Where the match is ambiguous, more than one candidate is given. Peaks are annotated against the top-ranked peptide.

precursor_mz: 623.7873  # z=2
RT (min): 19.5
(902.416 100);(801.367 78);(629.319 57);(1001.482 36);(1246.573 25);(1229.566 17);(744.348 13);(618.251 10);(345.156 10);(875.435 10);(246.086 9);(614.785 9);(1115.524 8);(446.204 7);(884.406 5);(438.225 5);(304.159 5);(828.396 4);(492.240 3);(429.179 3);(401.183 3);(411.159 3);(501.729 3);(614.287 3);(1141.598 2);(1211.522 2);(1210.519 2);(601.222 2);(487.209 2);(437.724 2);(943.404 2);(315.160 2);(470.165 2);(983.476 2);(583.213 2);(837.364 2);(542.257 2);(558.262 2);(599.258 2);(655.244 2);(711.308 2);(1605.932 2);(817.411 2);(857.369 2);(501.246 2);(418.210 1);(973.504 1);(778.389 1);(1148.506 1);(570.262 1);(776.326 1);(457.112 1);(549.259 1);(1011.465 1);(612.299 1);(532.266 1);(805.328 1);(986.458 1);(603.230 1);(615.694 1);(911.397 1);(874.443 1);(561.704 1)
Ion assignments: 246.086 is b(2), 304.159 is y(2), 315.160 is y(5)²⁺, 345.156 is b(3), 401.183 is y(7)²⁺, 418.210 is a(4), 429.179 is b(4)-NH3, 446.204 is b(4), 492.240 is y(9)-H2O²⁺, 501.246 is y(9)²⁺, 532.266 is y(4), 549.259 is y(10)-H2O²⁺, 558.262 is y(10)²⁺, 601.222 is b(6)-NH3, 612.299 is y(5)-NH3, 614.785 is prec-H2O²⁺, 618.251 is b(6), 629.319 is y(5), 744.348 is y(6), 801.367 is y(7), 828.396 is b(8), 884.406 is y(8)-H2O, 902.416 is y(8), 943.404 is b(9), 983.476 is y(9)-H2O, 1001.482 is y(9), 1115.524 is y(10)
Top hit: MNVTGDPIDER
Estimated confidence: firm
Other contenders: none
Modifications: none; Molecular formula: C50H83N15O20S; Calculated monoisotopic mass: 1245.5660 Da; Share of listed intensity explained: 77%; Cleavages seen: 9 of 10; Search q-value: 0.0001; Order not fixed by the main ion series: E10-R11

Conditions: Sample species: Periconia digitata. Experimental condition: strain: Y3 (CNCM I-4278); material: mycelium. Digested with trypsin. The spectra were recorded on timsTOF Pro.